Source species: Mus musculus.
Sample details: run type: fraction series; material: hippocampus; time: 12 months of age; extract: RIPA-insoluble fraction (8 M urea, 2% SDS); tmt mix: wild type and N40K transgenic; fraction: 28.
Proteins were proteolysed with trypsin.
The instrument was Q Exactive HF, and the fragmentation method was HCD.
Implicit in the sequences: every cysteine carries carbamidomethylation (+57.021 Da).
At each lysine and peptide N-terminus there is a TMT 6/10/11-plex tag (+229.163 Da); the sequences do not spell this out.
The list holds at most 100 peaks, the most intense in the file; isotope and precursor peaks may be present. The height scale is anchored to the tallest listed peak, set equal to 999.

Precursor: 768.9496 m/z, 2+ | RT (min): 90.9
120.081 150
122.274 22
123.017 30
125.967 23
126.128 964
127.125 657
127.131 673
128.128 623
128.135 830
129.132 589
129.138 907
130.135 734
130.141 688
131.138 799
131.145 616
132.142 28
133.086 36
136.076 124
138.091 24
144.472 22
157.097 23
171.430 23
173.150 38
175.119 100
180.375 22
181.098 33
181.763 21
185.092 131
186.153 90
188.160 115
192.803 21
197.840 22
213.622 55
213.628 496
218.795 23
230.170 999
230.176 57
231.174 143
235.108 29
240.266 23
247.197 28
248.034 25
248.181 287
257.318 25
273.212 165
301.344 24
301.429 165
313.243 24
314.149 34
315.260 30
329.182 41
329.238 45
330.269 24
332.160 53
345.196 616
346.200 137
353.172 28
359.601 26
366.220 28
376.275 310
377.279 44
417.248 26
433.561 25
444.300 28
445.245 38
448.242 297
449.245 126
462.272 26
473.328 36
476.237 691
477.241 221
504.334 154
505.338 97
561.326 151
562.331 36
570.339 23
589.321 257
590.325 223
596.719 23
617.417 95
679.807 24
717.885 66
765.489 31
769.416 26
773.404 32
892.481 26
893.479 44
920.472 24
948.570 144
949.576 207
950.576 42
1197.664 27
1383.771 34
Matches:
1) DMLPSFLQK: very high, 99%
Calculated mass: 1535.8787 Da; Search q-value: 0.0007; Organism: Mus musculus
Peaks accounted for: {"376.275": "y1", "504.334": "y2", "617.417": "y3", "948.570": "y6", "345.196": "b1", "476.237": "b2", "589.321": "b3", "773.404": "b5", "920.472": "b6", "448.242": "a2", "561.326": "a3", "892.481": "a6", "157.097": "internal PS-CO", "185.092": "internal PS", "235.108": "internal SF", "314.149": "internal PSF-H2O", "332.160": "internal PSF", "445.245": "internal LPSF", "120.081": "F immonium", "230.170": "whole tag", "126.128": "reporter ion", "127.125": "reporter ion", "127.131": "reporter ion", "128.128": "reporter ion", "128.135": "reporter ion", "129.132": "reporter ion", "129.138": "reporter ion", "130.135": "reporter ion", "130.141": "reporter ion", "131.138": "reporter ion", "131.145": "reporter ion", "132.142": "reporter ion iso1", "231.174": "whole tag iso1", "346.200": "b1 iso1", "377.279": "y1 iso1", "449.245": "a2 iso1", "477.241": "b2 iso1", "505.338": "y2 iso1", "562.331": "a3 iso1"}